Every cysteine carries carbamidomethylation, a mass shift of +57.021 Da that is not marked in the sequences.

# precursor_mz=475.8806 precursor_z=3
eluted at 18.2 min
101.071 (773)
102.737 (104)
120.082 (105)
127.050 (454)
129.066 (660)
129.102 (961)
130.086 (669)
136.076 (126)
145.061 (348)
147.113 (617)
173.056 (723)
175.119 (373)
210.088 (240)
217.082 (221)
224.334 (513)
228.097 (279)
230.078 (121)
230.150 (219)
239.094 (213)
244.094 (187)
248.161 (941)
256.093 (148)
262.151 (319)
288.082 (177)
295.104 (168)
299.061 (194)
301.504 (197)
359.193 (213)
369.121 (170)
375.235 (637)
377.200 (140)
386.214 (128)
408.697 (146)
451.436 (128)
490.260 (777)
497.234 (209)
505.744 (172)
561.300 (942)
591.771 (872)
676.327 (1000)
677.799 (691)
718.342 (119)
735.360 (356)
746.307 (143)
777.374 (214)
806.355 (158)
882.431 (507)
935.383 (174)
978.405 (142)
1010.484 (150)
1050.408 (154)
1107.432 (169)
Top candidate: AGDGDQFSRDETK
Estimated confidence: 0.99
Chemical formula: C57H88N18O25; Intensity explained: 54%; Cleavages seen: 9 of 12; Source protein: LPXTG cell wall anchor domain-containing protein (OGH68_01680, A0ABY6I0D8); Residues: 105-117; Species: Streptomyces peucetius; Order taken from the database: G4-D5, S8-D10
Assignments: 101.071 -> a2; 120.082 -> Imm-F; 129.066 -> b2; 129.102 -> y1-H2O; 130.086 -> y1-NH3; 145.061 -> internal GD-CO; 147.113 -> y1; 173.056 -> internal GD; 230.078 -> internal GDG; 230.150 -> y2-H2O; 244.094 -> b3; 248.161 -> y2; 288.082 -> internal DGD; 359.193 -> y3-H2O; 377.200 -> y3; 497.234 -> y8-NH3++; 505.744 -> y8++; 591.771 -> y10++; 677.799 -> y12++; 718.342 -> y6-NH3; 735.360 -> y6; 882.431 -> y7; 1010.484 -> y8

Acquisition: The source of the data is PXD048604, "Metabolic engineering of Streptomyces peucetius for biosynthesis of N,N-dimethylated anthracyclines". The material is from Streptomyces peucetius subsp. caesius. The proteins were cleaved with trypsin. MS/MS on Q Exactive HF, fragmentation by HCD.